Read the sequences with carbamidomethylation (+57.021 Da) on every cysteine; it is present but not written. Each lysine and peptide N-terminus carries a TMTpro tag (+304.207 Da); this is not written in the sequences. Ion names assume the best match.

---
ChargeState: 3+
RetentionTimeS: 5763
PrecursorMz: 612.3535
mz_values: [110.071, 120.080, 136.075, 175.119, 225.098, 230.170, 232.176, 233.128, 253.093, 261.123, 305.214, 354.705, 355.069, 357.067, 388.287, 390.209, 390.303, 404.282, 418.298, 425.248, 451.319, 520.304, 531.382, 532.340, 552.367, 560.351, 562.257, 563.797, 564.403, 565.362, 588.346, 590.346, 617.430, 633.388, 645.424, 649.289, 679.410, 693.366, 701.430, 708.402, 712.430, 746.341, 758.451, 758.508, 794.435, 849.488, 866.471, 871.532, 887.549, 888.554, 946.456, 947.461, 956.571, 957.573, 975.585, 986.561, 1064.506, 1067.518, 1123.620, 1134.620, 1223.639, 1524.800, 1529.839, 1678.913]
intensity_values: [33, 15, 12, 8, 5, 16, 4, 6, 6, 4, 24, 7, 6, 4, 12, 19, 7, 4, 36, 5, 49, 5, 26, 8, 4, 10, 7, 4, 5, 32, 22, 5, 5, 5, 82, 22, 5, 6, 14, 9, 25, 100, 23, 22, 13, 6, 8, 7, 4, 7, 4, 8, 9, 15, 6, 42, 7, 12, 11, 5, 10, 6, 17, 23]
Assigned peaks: 451.319 = y1, 565.362 = y2, 712.430 = y3, 849.488 = y4, 425.248 = y4 2+, 1134.620 = y7, 588.346 = b2, 701.430 = b3, 758.451 = b4, 871.532 = b5, 986.561 = b6, 1123.620 = b7, 560.351 = a2, 110.071 = immonium H, 120.080 = immonium F, 305.214 = cleaved tag
Putative peptide: PWLGLDHFNK (0.99)
Molecular formula: C75[13C]14H133N17[15N]4O20 | Precursor error: -0.0 ppm | Matched intensity: 34% | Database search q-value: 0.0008 | Measured neutral mass: 1834.039 Da

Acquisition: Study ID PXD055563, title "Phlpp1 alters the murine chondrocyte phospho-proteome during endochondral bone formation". Sampled organism(s): Mus musculus. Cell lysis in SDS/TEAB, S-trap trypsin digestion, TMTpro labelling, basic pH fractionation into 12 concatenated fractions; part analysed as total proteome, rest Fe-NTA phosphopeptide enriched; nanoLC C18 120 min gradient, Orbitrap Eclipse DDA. Conditions of this sample: material: chondrocytes; extract: total protein (unenriched); fraction: 10. Enzyme used for proteolysis: trypsin.